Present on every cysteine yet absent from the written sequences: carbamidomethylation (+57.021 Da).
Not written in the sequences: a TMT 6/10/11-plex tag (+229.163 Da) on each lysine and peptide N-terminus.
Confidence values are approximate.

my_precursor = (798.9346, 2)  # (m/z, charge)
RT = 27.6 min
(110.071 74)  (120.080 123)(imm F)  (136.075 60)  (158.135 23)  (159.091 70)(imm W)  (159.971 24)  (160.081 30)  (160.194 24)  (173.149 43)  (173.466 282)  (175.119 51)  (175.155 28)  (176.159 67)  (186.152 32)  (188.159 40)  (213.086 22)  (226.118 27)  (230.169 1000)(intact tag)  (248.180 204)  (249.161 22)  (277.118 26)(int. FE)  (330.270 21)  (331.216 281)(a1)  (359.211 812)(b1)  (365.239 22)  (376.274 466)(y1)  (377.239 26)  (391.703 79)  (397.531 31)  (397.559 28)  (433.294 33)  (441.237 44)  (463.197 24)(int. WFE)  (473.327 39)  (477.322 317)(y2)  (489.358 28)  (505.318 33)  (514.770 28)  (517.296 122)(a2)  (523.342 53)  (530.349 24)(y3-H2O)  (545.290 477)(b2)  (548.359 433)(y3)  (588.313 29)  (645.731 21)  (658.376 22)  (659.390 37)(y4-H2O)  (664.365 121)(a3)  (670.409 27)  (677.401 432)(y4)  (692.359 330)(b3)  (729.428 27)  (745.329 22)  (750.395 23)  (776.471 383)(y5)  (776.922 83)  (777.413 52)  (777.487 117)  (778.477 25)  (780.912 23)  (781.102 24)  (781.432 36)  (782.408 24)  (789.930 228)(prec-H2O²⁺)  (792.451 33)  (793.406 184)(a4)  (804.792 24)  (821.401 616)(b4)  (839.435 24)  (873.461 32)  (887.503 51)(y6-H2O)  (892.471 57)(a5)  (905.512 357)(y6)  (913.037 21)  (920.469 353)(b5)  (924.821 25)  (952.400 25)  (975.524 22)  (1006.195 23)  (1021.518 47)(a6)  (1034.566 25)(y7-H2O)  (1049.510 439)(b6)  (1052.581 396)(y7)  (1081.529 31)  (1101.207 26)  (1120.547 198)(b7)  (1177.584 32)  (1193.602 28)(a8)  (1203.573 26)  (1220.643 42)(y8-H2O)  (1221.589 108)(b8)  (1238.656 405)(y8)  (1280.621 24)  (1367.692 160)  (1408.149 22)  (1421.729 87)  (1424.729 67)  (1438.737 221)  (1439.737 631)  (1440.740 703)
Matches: {"EWFEVEATK": 0.99}
Elemental formula: C69[13C]8H115N13[15N]2O21; Intensity explained: 68%; Bonds covered: 8 of 8; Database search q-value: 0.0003; Protein match: Bacteriophage T5 Orf172 DNA-binding domain-containing protein (CTHT_0068700, G0SH50); Protein positions: 368-376; Taxon: Chaetomium thermophilum; Neutral mass: 1595.855 Da; Order not shown by the fragments: none

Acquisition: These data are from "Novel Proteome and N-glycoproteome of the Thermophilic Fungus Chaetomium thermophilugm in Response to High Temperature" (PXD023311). Sampled organism(s): Thermochaetoides thermophila. Sample details: strain: CGMCC 3.17990; material: mycelium; medium: CCM medium; time: 3 days growth; temperature: 30, 50 and 55 °C mixed in one TMT set; fraction: 11. The protein sample was treated with trypsin for digestion. The spectra come from Q Exactive Plus, and fragmentation was by HCD.